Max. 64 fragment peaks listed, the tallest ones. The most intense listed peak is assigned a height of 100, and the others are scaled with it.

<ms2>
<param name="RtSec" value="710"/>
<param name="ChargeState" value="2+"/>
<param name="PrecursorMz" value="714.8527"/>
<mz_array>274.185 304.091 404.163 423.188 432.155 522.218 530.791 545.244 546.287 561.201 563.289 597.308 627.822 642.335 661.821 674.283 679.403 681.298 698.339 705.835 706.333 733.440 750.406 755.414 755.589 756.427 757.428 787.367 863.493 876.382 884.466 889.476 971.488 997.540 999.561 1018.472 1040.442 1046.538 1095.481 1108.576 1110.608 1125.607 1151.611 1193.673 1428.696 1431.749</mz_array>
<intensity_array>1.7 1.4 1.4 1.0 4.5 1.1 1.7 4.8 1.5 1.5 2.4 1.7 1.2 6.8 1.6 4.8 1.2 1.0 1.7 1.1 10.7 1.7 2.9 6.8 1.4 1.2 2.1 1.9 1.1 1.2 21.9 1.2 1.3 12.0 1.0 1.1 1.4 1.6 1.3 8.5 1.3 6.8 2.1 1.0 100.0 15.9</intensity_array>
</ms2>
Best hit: C(cam)E(me)QLEISGSHVR
Probability correct: 0.90
Other possibilities: -
PTMs: carbamidomethylation on C1 and methylation on E2 | Chemical formula: C58H97N19O21S | Theoretical neutral mass: 1427.6827 Da | Error: +5.7 ppm | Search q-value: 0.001 | Protein: Ribosomal protein L13 (AM587_10011751, W2JUG3) | Organism: Phytophthora nicotianae | Measured neutral mass: 1427.691 Da | Residues whose order the peaks leave open: C1-E2, S7-H10, V11-R12
Labelled peaks: y2 274.185, b2 304.091, a3 404.163, b3 432.155, b4 545.244, y6 642.335, b5 674.283, parent-18(2+) 705.835, parent-17(2+) 706.333, y7 755.414, b6 787.367, y8 884.466, y9 997.540, y10-17 1108.576, y10 1125.607, parent 1428.696

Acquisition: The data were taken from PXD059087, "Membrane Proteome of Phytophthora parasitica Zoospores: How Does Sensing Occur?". The sample under study is from Phytophthora nicotianae. Experimental condition: material: zoospore flagella membrane fraction; time: zoospore stage; medium: V8 liquid medium, then 2% water agar for 7 days, zoospores released in water; extract: membrane-enriched (Mem-PER), SDS-PAGE gel band in-gel tryptic digest. Enzyme: trypsin. Mass spectrometer used: timsTOF Pro.